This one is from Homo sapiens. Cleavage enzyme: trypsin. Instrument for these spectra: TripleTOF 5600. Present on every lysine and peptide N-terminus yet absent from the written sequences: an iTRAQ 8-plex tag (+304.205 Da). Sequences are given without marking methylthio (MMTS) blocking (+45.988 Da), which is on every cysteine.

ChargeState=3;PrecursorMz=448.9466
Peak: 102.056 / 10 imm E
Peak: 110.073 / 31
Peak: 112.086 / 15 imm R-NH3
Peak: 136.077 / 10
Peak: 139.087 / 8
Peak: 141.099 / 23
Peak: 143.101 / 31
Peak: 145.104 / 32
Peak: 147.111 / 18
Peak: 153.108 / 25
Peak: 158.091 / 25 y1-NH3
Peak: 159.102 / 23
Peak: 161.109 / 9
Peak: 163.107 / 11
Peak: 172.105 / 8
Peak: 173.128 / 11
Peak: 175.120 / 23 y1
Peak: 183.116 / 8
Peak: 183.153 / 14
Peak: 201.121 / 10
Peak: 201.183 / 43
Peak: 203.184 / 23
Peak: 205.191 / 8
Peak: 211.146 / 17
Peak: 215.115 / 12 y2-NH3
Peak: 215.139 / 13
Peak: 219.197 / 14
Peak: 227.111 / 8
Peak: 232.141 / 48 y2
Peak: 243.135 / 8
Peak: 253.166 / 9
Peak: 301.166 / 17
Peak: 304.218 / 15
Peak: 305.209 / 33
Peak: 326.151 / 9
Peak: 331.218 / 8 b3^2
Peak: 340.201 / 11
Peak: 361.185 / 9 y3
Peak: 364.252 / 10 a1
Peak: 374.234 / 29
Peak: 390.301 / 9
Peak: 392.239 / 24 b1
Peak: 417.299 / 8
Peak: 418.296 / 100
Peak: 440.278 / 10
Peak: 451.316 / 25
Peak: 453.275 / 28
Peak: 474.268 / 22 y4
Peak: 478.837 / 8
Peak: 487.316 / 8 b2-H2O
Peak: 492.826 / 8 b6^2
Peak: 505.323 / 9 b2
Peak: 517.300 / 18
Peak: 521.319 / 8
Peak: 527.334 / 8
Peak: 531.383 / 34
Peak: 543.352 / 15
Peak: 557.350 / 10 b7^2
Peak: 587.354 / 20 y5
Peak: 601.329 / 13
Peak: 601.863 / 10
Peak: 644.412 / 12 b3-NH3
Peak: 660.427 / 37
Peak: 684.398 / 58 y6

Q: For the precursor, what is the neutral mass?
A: Subtract 1.00728 from the m/z and multiply the result by 3: 1343.818 Da.

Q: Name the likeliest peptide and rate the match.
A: SIRPLLEGR
Conf.: 0.99
Also possible: none